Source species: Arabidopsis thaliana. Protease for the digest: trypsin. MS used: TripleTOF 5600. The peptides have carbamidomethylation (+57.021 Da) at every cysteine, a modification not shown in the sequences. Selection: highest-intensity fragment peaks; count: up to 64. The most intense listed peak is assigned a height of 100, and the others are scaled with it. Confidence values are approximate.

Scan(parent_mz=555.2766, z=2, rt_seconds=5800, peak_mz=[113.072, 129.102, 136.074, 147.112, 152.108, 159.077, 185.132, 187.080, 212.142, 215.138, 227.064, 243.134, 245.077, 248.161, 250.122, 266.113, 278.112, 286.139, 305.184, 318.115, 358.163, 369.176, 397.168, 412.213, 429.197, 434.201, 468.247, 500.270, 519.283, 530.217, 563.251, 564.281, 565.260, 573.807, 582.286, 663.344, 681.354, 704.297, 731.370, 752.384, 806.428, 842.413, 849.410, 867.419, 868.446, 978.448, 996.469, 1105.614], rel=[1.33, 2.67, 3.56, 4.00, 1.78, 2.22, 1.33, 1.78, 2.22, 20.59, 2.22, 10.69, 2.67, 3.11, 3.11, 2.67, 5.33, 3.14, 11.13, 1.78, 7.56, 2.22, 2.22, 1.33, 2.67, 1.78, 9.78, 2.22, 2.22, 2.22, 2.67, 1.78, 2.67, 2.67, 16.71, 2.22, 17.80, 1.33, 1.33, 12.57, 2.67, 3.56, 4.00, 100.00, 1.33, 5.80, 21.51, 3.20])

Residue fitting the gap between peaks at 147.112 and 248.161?
Observed 101.049, residue mass 101.048, matched to threonine (T).

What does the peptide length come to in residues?
10 amino acid residues.

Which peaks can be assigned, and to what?
147.11 (y1 +K); 248.16 (y2 +T); 305.18 (y3 +G); 468.25 (y4 +Y); 582.29 (y5 +N); 681.35 (y6 +V); 752.38 (y7 +A); 867.42 (y8 +D); 996.47 (y9 +E); 243.13 (b2 +LE); 358.16 (b3 +D); 429.20 (b4 +A); 129.10 (y1-18); 564.28 (y5-18); 565.26 (y5-17); 663.34 (y6-18); 849.41 (y8-18); 978.45 (y9-18); 215.14 (a2); 159.08 (int(GT)); 227.06 (int(ED-18)); 245.08 (int(ED)); 278.11 (int(NY)); 286.14 (int(DAV)); 434.20 (int(VNYG)); 136.07 (imm. Y)

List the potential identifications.
* LEDAVNYGTK [firm, 99%]

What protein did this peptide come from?
Protein REDUCED CHLOROPLAST COVERAGE 2 (REC2, F4JKH6), residues 908 to 917; it is shared, with other genes numbering 4.

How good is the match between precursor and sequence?
Error -1.3 ppm vs. calculated m/z 555.2773.

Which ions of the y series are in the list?
y1, y2, y3, y4, y5, y6, y7, y8 and y9.